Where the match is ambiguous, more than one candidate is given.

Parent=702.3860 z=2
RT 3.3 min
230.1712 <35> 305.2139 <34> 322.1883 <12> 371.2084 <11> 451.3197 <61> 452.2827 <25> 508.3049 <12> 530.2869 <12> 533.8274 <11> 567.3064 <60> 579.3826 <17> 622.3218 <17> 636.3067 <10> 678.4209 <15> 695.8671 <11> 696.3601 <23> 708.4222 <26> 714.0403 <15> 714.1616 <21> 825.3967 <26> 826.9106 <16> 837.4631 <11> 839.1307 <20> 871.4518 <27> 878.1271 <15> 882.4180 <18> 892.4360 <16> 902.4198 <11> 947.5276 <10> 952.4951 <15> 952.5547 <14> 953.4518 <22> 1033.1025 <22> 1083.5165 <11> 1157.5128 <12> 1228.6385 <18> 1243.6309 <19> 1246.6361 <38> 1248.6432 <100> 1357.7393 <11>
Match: [TMTpro]-FDEEGAK[TMTpro] 99%
Mods: a TMTpro tag on the N-terminus and a TMTpro tag on K7; Matched intensity: 38%; Bonds covered: 6 of 6; Order not shown by the fragments: none
Assignments: 451.3197: y1, 579.3826: y3, 708.4222: y4, 837.4631: y5, 952.4951: y6, 452.2827: b1, 567.3064: b2, 696.3601: b3, 825.3967: b4, 882.4180: b5, 953.4518: b6, 305.2139: tag ion

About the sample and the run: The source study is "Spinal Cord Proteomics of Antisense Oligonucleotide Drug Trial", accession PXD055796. Sample organism: Homo sapiens. Experimental condition: run type: fraction series; material: spinal cord tissue; extract: high-pH reversed-phase peptide fraction; fraction: 56. The digest was prepared with trypsin. Tandem mass spectra were obtained on Orbitrap Astral by means of HCD fragmentation.